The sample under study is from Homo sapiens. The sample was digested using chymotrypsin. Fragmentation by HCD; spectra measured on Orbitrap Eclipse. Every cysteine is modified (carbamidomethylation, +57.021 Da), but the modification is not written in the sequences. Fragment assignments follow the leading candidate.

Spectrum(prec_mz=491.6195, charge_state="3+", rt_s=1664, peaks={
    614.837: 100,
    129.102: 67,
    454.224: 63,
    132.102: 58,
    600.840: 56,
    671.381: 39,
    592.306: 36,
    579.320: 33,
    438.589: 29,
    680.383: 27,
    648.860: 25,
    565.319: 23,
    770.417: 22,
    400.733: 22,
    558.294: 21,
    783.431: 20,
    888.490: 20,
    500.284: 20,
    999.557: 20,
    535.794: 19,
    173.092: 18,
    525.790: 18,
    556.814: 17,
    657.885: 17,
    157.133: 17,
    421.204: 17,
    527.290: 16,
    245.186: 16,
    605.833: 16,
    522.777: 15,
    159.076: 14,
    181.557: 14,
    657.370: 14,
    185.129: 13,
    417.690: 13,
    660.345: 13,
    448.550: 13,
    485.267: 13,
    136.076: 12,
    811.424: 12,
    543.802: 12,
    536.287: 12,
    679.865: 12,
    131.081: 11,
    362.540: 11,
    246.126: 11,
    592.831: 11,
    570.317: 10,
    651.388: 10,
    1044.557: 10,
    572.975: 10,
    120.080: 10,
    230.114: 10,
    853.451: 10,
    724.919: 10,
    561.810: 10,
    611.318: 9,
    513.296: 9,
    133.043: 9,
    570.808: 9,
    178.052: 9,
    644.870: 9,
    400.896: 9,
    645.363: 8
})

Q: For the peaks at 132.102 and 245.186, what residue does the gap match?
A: Observed difference: 113.084. Matching residue: leucine or isoleucine (L/I). Residue mass: 113.084.

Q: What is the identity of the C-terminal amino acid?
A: It is leucine or isoleucine (L/I).

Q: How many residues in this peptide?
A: Residues: 14.

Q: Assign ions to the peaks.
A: 132.102 = y1 +L; 245.186 = y2 +L; 644.870 = y12^2; 680.383 = y13^2 +A; 185.129 = b2 +IA; 770.417 = b7; 999.557 = b9 +TK; 500.284 = b9^2; 543.802 = b10^2 +S; 579.320 = b11^2 +A; 614.837 = b12^2 +A; 671.381 = b13^2 +L; 400.733 = y8-18^2; 1044.557 = y10-17; 522.777 = y10-17^2; 600.840 = y11-17^2; 853.451 = b8-18; 570.317 = b11-18^2; 570.808 = b11-17^2; 605.833 = b12-18^2; 157.133 = a2; 131.081 = internal SA-28; 159.076 = internal SA; 230.114 = internal SAA

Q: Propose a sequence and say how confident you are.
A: IAARKDDTKSAALL
Estimated confidence: 99%

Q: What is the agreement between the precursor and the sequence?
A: The calculated m/z comes out at 491.6192, for an error of +0.6 ppm.

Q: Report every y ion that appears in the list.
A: y1, y2, y12 and y13.

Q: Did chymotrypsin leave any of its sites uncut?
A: The number of missed sites is 1: after L13.